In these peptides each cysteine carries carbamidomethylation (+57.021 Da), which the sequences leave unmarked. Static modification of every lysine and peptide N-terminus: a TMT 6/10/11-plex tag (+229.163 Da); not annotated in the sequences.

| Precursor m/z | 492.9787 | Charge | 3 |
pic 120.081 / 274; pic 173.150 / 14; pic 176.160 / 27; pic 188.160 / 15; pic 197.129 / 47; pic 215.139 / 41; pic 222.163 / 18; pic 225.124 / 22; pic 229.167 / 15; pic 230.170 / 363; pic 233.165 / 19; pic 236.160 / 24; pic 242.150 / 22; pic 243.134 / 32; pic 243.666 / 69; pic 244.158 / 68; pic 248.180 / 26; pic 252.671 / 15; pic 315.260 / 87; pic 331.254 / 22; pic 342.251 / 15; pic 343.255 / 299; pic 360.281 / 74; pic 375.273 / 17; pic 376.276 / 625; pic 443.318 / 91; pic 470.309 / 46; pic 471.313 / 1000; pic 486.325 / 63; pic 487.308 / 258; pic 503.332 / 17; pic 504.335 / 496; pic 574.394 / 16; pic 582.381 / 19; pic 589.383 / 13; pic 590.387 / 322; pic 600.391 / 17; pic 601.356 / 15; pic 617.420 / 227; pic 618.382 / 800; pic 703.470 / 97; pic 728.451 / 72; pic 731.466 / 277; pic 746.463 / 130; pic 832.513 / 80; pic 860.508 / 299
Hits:
* LQFLELQK (99%)
Elemental formula: C64[13C]8H119N13[15N]2O17
Monoisotopic mass: 1475.9117 Da
Share of listed intensity explained: 92%
Bond coverage: 7 of 7
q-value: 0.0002
Protein match: RAD50-interacting protein 1 (RINT1, Q6NUQ1)
Position in protein: 503-510
Organism: Homo sapiens
Residues the ladder does not order: none
Explained peaks: 120.081 immonium F | 215.139 int(LE-CO) | 225.124 int(LE-H2O) | 230.170 intact tag | 242.150 int(LQ) | 243.134 int(LE) | 244.158 y2-NH3++ | 252.671 y2++ | 315.260 a1 | 343.255 b1 | 376.276 y1 | 443.318 a2 | 471.313 b2 | 486.325 y2-H2O | 487.308 p-NH3+++ | 504.335 y2 | 590.387 a3 | 600.391 y3-NH3 | 601.356 b3-NH3 | 617.420 y3 | 618.382 b3 | 703.470 a4 | 728.451 y4-H2O | 731.466 b4 | 746.463 y4 | 832.513 a5 | 860.508 b5

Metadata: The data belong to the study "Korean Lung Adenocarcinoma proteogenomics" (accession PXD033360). Source species: Homo sapiens. Experimental condition: material: lung tissue; clinical group: never-smoker lung adenocarcinoma without EGFR or ALK alteration; extract: tryptic peptides, high-pH reversed-phase fraction, global proteome; fraction: 24. Proteins were cut into peptides with trypsin. Instrument: Q Exactive (fragmentation by HCD).